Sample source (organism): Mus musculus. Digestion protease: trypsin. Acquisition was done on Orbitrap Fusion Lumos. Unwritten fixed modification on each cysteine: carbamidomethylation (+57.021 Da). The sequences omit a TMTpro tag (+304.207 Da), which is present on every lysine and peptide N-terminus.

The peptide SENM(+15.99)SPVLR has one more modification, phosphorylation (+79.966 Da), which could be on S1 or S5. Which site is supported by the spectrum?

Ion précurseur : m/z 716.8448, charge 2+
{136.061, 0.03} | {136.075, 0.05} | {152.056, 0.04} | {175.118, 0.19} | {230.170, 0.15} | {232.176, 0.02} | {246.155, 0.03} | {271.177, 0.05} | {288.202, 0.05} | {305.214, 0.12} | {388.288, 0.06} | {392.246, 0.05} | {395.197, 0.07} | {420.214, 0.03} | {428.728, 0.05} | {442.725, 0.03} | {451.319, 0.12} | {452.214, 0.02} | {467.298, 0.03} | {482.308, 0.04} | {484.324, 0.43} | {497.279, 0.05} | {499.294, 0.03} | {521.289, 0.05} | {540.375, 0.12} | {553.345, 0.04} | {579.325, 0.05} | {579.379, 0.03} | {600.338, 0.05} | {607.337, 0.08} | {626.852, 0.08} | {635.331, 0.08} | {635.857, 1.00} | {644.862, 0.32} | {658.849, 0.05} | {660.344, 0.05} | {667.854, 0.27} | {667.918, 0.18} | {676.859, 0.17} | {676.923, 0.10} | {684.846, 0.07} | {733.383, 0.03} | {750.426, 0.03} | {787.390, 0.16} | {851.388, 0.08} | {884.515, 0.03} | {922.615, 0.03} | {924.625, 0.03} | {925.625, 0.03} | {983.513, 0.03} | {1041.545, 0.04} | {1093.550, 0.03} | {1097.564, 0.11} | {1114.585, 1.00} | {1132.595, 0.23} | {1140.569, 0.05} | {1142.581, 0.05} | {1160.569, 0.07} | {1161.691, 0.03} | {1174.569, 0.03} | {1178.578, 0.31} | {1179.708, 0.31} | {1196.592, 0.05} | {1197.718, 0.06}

The modified site is S5, giving SENM(+15.99)S(+79.97)PVLR. S5 fits b(1) at 392.246, b(2) at 521.289 and b(3) at 635.331; the alternative, S1, fails to.

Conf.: 0.99
Peaks accounted for: y(1) = 175.12 | y(2) = 288.20 | y(4) = 484.32 | b(1) = 392.25 | b(2) = 521.29 | b(3) = 635.33 | y(2)-NH3 = 271.18 | y(4)-NH3 = 467.30 | y(5)-H3PO4 = 553.35 | b(5)-H3PO4 = 851.39 | a(3) = 607.34 | p-H3PO4 2+ = 667.85 | p-CH4SO 2+ = 684.85 | cleaved tag = 305.21